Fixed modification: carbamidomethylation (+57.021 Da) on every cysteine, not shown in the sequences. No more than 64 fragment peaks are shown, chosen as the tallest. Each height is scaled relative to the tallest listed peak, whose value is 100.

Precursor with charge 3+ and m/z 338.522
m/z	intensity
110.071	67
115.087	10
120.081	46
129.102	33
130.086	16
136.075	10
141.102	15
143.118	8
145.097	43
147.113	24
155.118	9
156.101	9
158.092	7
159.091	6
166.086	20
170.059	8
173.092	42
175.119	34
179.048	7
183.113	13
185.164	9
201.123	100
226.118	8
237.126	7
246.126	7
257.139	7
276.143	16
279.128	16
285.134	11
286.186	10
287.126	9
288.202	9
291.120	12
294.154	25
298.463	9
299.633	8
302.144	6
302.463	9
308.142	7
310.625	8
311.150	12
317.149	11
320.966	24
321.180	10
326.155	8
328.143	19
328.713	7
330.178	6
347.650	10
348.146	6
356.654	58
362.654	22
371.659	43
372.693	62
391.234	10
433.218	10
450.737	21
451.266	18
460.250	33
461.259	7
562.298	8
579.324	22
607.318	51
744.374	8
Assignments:
175.119 → y1
460.250 → y4
607.318 → y5
744.374 → y6
372.693 → y6^2+
450.737 → y8^2+
158.092 → y1-NH3
143.118 → a2
294.154 → int GVH
110.071 → imm(H)
120.081 → imm(F)
Call: IGVHFSPTR, 99%
Formula: C46H72N14O12 | Monoisotopic mass: 1012.5454 Da | Termini: one end was not made by the enzyme | Residues the ladder does not order: G2-V3, S6-T8

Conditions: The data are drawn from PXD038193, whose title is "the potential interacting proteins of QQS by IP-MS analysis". This sample is of Arabidopsis thaliana origin. The sample: material: anthers; time: flower stage 12-15; genotype: QQS overexpression (35S:QQS-GFP); extract: anti-GFP immunoprecipitation. The digestion used trypsin. How were the spectra acquired? On LTQ, using HCD.